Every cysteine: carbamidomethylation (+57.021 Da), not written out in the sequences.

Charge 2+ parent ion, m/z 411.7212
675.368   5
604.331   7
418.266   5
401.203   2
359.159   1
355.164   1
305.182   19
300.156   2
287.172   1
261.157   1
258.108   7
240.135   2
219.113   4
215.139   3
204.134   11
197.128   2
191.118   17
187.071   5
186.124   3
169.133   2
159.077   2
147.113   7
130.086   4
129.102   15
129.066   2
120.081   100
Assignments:
120.081 → immonium F
129.066 → internal AG
129.102 → y1-H2O
130.086 → y1-NH3
147.113 → y1
159.077 → internal TG
186.124 → y2-H2O
187.071 → internal GE
191.118 → a2
197.128 → internal IT-H2O
204.134 → y2
215.139 → internal IT
219.113 → b2
258.108 → internal AGE
287.172 → y3-H2O
300.156 → internal GEI
305.182 → y3
401.203 → internal GEIT
418.266 → y4
604.331 → y6
675.368 → y7
Interpretation: FAGEITGK, 99%
Mods: none
Formula: C37H59N9O12
Theoretical neutral mass: 821.4283 Da
Explained intensity: 97%
Bond coverage: 6 of 7
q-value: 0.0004
Protein match: Iron compound ABC transporter, periplasmic iron compound-binding protein, putative (TDE_0748, Q73PP9)
Residues: 203-210
Organism: Treponema denticola

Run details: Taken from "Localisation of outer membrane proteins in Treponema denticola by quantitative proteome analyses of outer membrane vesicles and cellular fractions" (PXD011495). The sample analysed here came from Treponema denticola ATCC 35405. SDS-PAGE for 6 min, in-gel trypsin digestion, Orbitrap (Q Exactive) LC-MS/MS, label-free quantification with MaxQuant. Sample conditions: strain: ATCC 35405. The protease here was trypsin. Acquisition instrument: Q Exactive.